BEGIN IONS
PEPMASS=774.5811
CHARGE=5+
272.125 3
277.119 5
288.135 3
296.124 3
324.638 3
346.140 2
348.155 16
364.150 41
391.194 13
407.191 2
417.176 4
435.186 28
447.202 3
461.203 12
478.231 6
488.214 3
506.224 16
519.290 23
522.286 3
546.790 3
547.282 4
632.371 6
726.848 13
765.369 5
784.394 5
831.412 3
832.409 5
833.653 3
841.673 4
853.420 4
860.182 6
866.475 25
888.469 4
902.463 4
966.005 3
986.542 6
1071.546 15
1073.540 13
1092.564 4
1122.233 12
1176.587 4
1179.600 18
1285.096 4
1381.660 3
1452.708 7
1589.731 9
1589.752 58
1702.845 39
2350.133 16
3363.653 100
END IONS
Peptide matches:
- SFEAAPGTIRGDFGLGFTDNIIHASDSPESFIKESR 90%
Modified residues: none; Molecular formula: C171H258N46O57; Error: -0.3 ppm; Matched intensity: 82%; Backbone bonds with an ion: 15 of 35; Organism: Nitrososphaera viennensis; Observed mass: 3867.869 Da; Residues the ladder does not order: S1-E3, P6-L15, G16-F17, T18-I21, S25-D26, P28-E29, S30-F31, E34-R36
Identified fragments:
391.194 → y3
519.290 → y4
632.371 → y5
866.475 → y7
1092.564 → y9
546.790 → y9²⁺
1179.600 → y10
1381.660 → y12
1452.708 → y13
726.848 → y13²⁺
1589.752 → y14
1702.845 → y15
1073.540 → y19²⁺
2350.133 → y21
3363.653 → y31
364.150 → b3
435.186 → b4
506.224 → b5
346.140 → b3-H2O
417.176 → b4-H2O
488.214 → b5-H2O
853.420 → b17-H2O²⁺
407.191 → a4
478.231 → a5
272.125 → EAA internal
277.119 → FE internal
348.155 → FEA internal
461.203 → PESF internal

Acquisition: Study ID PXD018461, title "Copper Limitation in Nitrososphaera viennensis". Taxon: Nitrososphaera viennensis EN76. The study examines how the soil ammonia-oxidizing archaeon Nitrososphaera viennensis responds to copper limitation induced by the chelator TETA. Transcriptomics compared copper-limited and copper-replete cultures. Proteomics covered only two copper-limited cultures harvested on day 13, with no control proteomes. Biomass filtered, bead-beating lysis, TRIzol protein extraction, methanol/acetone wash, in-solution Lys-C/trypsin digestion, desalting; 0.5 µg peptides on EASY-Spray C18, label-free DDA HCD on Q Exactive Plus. Recorded for this sample: strain: EN76; material: cells; treatment: copper limitation (TETA chelator); time: 13 days; extract: TRIzol protein extract. The proteins underwent trypsin digestion. The mass spectrometer used for acquisition was Q Exactive Plus. Peaks come from MaxQuant's processed lists, in which most multiply charged fragments are given as 1+.